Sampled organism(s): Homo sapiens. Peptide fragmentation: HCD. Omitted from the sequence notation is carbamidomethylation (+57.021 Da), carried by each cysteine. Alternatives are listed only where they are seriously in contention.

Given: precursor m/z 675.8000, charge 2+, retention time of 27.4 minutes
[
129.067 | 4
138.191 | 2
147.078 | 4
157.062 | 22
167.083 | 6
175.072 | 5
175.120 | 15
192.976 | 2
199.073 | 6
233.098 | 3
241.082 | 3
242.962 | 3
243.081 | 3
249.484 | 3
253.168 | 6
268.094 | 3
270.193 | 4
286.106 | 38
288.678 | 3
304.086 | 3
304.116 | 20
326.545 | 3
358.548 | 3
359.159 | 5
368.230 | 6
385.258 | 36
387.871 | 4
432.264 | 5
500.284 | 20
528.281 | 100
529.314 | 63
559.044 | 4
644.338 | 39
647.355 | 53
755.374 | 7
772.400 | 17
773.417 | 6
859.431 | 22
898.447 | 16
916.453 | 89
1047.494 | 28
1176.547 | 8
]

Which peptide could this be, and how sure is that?
SSEMGSQDGSPLR
Reliability: 0.90
Other contenders: none close

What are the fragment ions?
{"175.120": "y1", "385.258": "y3", "529.314": "y5", "644.338": "y6", "772.400": "y7", "859.431": "y8", "916.453": "y9", "1047.494": "y10", "1176.547": "y11", "175.072": "b2", "304.116": "b3", "270.193": "y2-H2O", "368.230": "y3-NH3", "755.374": "y7-NH3", "898.447": "y9-H2O", "157.062": "b2-H2O", "286.106": "b3-H2O", "147.078": "a2"}

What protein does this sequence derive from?
Glutathione hydrolase 7 (GGT7, Q9UJ14), residues 74 to 86.